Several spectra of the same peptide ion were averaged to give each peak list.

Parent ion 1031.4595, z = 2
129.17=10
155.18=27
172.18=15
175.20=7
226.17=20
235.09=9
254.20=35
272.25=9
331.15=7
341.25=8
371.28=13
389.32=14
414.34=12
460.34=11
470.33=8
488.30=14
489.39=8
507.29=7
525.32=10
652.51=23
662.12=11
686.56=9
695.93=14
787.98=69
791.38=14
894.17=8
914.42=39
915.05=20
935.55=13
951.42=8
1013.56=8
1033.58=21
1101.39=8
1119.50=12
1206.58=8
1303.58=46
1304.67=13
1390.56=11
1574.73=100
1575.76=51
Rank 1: SFPGVPSSPSSPGSC(cam)GC(cam)PAAR
How sure: 0.99
Mods: carbamidomethylation on C15 and carbamidomethylation on C17; Residues whose order the peaks leave open: S1-F2, P3-G4, P6-S7, S11-P12, G13-S14, C15-C17, P18-A20
Ions assigned:
mz,ion
175.20,y1
235.09,b2
371.28,b4-H2O
389.32,b4
414.34,y4
460.34,a5
470.33,b5-H2O
488.30,b5
652.51,y13 2+
695.93,y14 2+
787.98,y16 2+
791.38,y7
914.42,y19 2+
935.55,y9
1013.56,b11-NH3
1119.50,y11
1206.58,y12
1303.58,y13
1304.67,y13 isotope
1390.56,y14
1574.73,y16
1575.76,y16 isotope

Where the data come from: Biological source: Zea mays. The data were collected using HCD fragmentation. Fragment m/z values are accurate only to about 0.5.